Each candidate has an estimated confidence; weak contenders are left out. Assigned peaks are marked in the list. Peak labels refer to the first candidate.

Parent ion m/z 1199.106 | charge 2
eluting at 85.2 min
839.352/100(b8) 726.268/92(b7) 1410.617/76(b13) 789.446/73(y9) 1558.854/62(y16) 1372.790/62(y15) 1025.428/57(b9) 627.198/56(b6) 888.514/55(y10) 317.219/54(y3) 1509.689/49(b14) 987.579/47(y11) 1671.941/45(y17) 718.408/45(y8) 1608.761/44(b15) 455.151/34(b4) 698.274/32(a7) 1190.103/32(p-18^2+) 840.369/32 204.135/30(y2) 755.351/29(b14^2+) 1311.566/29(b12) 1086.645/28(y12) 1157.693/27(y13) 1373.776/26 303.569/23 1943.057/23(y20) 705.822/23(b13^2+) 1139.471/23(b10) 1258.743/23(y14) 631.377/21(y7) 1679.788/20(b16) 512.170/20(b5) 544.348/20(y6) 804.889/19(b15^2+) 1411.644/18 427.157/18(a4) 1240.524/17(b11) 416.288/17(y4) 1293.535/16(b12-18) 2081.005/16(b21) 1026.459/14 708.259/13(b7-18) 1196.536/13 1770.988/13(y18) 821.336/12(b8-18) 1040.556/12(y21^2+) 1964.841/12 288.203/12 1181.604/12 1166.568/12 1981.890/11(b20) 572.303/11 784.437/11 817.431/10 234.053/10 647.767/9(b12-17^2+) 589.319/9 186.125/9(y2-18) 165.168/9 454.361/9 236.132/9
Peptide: DSDHGDVLWNTAVVVASSGAVLGK (0.99)
Intensity explained: 86%; Bond coverage: 19 of 23; Organism: Bos taurus; Order taken from the database: D1-D3, G19-A20, G23-K24

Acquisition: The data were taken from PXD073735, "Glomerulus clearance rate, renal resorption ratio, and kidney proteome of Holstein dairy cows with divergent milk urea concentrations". Sample species: Bos taurus. Recorded for this sample: strain: German Holstein; material: kidney cortex and medulla; medium: total mixed ration, 15% crude protein. Digestion of the proteins employed trypsin. Instrument used: Q Exactive HF.